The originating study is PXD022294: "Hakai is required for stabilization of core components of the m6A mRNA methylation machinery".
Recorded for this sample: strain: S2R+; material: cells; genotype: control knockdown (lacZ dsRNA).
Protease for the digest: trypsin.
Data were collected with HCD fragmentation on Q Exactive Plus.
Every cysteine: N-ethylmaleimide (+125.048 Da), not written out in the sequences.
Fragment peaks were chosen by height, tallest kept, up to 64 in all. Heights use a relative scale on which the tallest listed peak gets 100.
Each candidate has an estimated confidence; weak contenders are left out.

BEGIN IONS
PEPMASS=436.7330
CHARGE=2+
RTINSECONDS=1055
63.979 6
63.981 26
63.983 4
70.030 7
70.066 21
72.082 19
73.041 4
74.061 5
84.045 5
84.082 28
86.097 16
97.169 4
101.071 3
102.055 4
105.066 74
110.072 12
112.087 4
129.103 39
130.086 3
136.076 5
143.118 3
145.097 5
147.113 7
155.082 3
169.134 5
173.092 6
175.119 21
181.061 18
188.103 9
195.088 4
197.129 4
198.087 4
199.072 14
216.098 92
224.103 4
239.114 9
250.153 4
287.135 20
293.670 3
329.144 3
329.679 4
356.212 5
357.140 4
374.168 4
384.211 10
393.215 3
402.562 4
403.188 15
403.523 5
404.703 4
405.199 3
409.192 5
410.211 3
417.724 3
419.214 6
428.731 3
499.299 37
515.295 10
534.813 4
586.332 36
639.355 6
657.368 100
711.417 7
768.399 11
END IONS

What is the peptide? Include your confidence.
* SQASPQVR (confidence 0.98)

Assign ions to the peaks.
y6+ 657.368; b2+ 216.098; y4+ 499.299; y5+ 586.332; Imm-P 70.066; y1+ 175.119; b3+ 287.135; Imm-V 72.082; b2-NH3+ 199.072; y7-NH3+ 768.399; y7-H2O++ 384.211; a2+ 188.103; y6-H2O+ 639.355; Imm-Q-NH3 84.045; Imm-R-NH3 112.087; y4++ 250.153; b2-H2O+ 198.087; b4+ 374.168; b4-NH3+ 357.140; Imm-Q 101.071; y5++ 293.670; y7++ 393.215

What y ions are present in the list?
y1, y4, y5, y6 and y7.

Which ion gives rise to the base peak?
The identity of the m/z 657.368 peak is y6+: the last 6 residues (ASPQVR), charge 1+.